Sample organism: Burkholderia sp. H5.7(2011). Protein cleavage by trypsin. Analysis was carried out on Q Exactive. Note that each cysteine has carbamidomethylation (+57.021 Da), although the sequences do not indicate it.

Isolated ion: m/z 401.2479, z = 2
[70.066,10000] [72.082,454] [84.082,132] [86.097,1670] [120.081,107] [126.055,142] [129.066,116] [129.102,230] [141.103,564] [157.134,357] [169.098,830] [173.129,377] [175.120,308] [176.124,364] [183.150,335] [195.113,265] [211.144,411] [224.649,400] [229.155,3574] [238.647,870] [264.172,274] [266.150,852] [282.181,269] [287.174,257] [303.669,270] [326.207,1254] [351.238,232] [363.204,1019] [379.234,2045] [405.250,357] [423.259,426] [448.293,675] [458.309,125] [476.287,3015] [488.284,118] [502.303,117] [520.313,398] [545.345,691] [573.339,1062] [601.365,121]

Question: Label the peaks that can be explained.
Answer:
70.07: imm. P
229.16: y2
476.29: b5
379.23: b4
86.10: imm. L/I
326.21: y3
573.34: b6
169.10: b2
545.35: a6
448.29: a5
141.10: a2
423.26: y4
211.14: y2-H2O
520.31: y5
405.25: y4-H2O
264.17: b3-H2O
282.18: b3
195.11: internal PP
351.24: a4
502.30: internal PLPPP

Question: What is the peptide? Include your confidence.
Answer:
1. APLPPPPL 0.99

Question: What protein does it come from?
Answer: Secreted protein (E3D37_41350, A0AAX2RD06, Burkholderia cepacia), residues 68 to 75; the same sequence is also encoded elsewhere (other genes: 2).